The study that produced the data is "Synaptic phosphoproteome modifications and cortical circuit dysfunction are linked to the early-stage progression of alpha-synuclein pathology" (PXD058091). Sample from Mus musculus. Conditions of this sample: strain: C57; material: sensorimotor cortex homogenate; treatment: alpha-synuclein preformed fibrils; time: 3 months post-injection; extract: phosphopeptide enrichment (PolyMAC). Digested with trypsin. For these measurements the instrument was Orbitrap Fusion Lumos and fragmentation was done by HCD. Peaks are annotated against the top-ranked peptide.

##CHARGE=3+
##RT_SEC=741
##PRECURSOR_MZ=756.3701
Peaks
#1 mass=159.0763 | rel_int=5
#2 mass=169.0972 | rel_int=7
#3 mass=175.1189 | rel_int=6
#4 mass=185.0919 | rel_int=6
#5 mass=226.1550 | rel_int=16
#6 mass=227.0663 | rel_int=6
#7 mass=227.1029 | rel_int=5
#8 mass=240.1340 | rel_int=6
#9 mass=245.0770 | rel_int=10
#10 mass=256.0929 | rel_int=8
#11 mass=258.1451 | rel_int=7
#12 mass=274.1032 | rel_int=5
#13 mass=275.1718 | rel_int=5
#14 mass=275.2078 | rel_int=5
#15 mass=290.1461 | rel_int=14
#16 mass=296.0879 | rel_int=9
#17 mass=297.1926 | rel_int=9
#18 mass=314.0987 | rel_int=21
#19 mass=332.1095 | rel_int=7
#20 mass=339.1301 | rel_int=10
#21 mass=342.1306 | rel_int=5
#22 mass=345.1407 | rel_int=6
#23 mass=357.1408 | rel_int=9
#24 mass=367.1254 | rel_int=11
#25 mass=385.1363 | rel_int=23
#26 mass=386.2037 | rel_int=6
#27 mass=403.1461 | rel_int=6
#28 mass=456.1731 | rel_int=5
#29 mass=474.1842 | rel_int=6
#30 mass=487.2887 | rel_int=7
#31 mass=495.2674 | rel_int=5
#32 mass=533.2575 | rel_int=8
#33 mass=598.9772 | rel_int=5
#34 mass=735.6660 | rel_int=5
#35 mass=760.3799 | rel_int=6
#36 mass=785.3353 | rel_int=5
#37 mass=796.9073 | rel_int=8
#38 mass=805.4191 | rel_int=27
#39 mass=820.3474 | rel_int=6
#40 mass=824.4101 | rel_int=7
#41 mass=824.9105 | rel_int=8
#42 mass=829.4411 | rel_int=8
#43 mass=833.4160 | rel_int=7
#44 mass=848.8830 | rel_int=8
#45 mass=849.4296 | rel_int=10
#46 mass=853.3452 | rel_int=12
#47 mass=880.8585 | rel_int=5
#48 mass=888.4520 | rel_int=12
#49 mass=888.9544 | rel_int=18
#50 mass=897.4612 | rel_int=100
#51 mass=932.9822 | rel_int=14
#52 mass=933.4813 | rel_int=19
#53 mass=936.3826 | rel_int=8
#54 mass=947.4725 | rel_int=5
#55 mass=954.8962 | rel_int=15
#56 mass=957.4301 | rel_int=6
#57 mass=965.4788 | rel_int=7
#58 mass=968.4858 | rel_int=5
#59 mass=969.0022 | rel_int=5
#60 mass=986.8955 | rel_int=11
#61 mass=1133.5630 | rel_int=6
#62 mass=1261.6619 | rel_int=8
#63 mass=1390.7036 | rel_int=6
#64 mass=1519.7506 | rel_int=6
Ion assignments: 275.1718 y2 | 533.2575 y4 | 829.4411 y7 | 805.4191 y15 2+ | 897.4612 y17 2+ | 932.9822 y18 2+ | 245.0770 b2 | 332.1095 b3 | 403.1461 b4 | 474.1842 b5 | 258.1451 y2-NH3 | 386.2037 y3-H2O | 796.9073 y15-NH3 2+ | 888.4520 y17-H2O 2+ | 888.9544 y17-NH3 2+ | 227.0663 b2-H2O | 314.0987 b3-H2O | 385.1363 b4-H2O | 456.1731 b5-H2O | 159.0763 internal SA | 169.0972 internal AP | 185.0919 internal PS | 240.1340 internal AAP | 256.0929 internal N[+0.9840]SA-H2O | 274.1032 internal N[+0.9840]SA | 297.1926 internal PAK | 345.1407 internal N[+0.9840]SAA | 495.2674 internal PSPGR | 933.4813 y18 2+ 13C
Interpretation: EN[+0.9840]SAAPSPGRPQSASPAKEEQK
Match probability: 85%
Modifications: deamidation on N2; Molecular formula: C93H151N29O37; Mass error: +2.6 ppm; Matched intensity: 58%; Bond coverage: 8 of 21; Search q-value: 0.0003; From protein: Paralemmin-1 (Palm, Q9Z0P4); Taxon: Mus musculus; Observed mass: 2266.088 Da